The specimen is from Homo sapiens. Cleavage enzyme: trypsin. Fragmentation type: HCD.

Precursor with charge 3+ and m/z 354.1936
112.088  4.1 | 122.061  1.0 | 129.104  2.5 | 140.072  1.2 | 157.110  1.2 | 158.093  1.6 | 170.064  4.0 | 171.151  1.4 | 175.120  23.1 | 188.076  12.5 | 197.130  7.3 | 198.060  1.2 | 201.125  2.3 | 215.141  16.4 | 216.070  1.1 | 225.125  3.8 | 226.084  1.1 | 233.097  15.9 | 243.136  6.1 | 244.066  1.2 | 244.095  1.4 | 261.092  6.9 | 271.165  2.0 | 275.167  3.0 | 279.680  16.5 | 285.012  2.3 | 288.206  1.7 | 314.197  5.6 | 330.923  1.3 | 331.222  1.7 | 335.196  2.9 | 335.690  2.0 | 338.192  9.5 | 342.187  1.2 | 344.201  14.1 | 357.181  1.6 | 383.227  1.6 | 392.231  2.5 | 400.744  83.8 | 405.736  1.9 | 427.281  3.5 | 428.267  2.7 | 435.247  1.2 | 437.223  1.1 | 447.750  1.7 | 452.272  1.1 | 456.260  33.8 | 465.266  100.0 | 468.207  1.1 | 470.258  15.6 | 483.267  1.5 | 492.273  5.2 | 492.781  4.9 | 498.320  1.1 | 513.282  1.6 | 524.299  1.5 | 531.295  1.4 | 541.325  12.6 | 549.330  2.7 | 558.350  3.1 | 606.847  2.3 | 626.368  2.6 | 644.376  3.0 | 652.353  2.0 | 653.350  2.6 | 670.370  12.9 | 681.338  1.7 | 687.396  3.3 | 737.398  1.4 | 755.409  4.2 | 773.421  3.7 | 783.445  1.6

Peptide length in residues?
Its length is 8 residues.

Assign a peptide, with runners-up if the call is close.
MELENIRR 99%

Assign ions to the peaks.
112.088 is Imm-R-NH3 | 157.110 is y1-H2O | 158.093 is y1-NH3 | 175.120 is y1 | 215.141 is internal-EL-CO | 225.125 is internal-EL-H2O | 226.084 is internal-EN-H2O | 233.097 is a2 | 243.136 is internal-EL | 244.095 is internal-EN | 261.092 is b2 | 271.165 is y4-NH3²⁺ | 279.680 is y4²⁺ | 314.197 is y2-NH3 | 331.222 is y2 | 335.196 is y5-H2O²⁺ | 335.690 is y5-NH3²⁺ | 344.201 is y5²⁺ | 357.181 is internal-LEN | 392.231 is y6-NH3²⁺ | 400.744 is y6²⁺ | 427.281 is y3-NH3 | 456.260 is y7-H2O²⁺ | 465.266 is y7²⁺ | 513.282 is internal-ENIR | 541.325 is y4-NH3 | 558.350 is y4 | 670.370 is y5-NH3 | 687.396 is y5

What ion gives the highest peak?
The m/z 465.266 peak is y7²⁺, meaning the last 7 residues (ELENIRR), charge 2+.

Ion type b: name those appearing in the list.
b2.

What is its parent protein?
Cytohesin-2 (CYTH2, Q99418), residues 17 to 24.

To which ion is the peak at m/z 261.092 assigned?
For m/z 261.092, the assignment is b2: the first 2 residues (ME), charge 1+.